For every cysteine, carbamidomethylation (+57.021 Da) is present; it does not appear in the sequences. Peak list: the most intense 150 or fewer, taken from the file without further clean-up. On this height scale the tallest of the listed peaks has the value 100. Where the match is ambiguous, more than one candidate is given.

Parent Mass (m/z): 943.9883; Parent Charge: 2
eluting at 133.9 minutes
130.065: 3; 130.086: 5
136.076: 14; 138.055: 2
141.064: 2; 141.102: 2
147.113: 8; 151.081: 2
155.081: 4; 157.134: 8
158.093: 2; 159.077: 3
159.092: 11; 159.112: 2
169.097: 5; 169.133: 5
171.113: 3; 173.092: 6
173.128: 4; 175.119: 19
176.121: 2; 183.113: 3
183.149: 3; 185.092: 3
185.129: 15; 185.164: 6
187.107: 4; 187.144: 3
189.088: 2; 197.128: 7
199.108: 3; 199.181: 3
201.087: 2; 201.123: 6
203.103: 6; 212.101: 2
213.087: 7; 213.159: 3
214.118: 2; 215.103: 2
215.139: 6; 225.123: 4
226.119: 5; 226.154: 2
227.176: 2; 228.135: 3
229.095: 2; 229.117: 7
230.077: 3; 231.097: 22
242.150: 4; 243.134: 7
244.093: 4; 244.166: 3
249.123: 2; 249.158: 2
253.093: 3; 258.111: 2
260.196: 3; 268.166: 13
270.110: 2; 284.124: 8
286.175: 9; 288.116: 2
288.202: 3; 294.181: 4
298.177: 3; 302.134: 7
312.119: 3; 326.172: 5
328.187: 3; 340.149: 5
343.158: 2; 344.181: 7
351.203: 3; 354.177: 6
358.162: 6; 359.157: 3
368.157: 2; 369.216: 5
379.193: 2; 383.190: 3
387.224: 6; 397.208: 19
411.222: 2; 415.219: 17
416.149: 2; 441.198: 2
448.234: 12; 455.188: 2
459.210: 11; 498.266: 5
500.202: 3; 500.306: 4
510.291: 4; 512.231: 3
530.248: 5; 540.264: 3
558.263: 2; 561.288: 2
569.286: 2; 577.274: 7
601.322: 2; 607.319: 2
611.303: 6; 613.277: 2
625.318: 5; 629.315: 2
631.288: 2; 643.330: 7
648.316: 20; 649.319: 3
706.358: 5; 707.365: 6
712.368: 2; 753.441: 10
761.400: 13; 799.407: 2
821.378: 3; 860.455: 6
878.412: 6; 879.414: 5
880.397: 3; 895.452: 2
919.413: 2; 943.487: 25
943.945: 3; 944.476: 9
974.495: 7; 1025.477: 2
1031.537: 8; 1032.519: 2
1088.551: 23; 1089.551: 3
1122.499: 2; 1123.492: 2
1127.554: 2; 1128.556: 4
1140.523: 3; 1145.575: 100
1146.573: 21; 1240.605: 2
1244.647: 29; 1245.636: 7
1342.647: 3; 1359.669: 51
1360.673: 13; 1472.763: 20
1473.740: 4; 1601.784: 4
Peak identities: [(175.119, "y1 +R"), (288.202, "y2 +L"), (448.234, "y3 +C"), (577.274, "y4 +E"), (648.316, "y5 +A"), (761.400, "y6 +I"), (860.455, "y7 +V"), (974.495, "y8 +N"), (1031.537, "y9 +G"), (1088.551, "y10 +G"), (1145.575, "y11 +G"), (1244.647, "y12 +V"), (1359.669, "y13 +D"), (1472.763, "y14 +I"), (1601.784, "y15 +E"), (185.129, "b2 +LA"), (286.175, "b3 +T"), (415.219, "b4 +E"), (643.330, "b6 +ID"), (799.407, "b8 +VG"), (158.093, "y1-NH3"), (631.288, "y5-NH3"), (1127.554, "y11-H2O"), (1128.556, "y11-NH3"), (1342.647, "y13-NH3"), (268.166, "b3-H2O"), (397.208, "b4-H2O"), (510.291, "b5-H2O"), (625.318, "b6-H2O"), (895.452, "b10-H2O"), (157.134, "a2"), (387.224, "a4"), (155.081, "int AT-H2O"), (173.092, "int AT"), (185.164, "int VI-CO"), (187.107, "int DV-CO"), (201.087, "int AE"), (201.123, "int ID-CO"), (203.103, "int TE-CO"), (213.087, "int TE-H2O"), (213.159, "int VI"), (214.118, "int NV"), (215.103, "int DV"), (215.139, "int EI-CO"), (225.123, "int EI-H2O"), (229.095, "int GGN"), (229.117, "int ID"), (231.097, "int TE"), (243.134, "int EI"), (284.124, "int ATE-H2O"), (302.134, "int ATE"), (326.172, "int TEI-H2O"), (328.187, "int IDV"), (340.149, "int EID-H2O"), (344.181, "int TEI"), (358.162, "int EID"), (459.210, "int TEID"), (176.121, "y1 13C"), (649.319, "y5 13C"), (1089.551, "y10 13C"), (1146.573, "y11 13C"), (1360.673, "y13 13C")]
Possible peptides:
1. LATEIDVGGGNVIAECLR (firm)
Modifications: only the fixed ones
Calculated mass: 1885.9568 Da
Matched intensity: 66%
Cleavages seen: 16 of 17
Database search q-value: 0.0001
Protein match: Coronin-7 (pod-1, K8ESK9)
Location: 162-179

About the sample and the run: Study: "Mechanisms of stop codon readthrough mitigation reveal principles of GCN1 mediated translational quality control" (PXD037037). Organisms in this study: Caenorhabditis elegans and Homo sapiens. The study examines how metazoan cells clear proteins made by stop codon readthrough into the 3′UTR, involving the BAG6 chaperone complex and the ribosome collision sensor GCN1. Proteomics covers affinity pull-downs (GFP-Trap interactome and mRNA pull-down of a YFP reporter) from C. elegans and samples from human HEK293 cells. Proteins were cut into peptides with trypsin. Spectra were acquired by HCD fragmentation; the instrument was Q Exactive HF.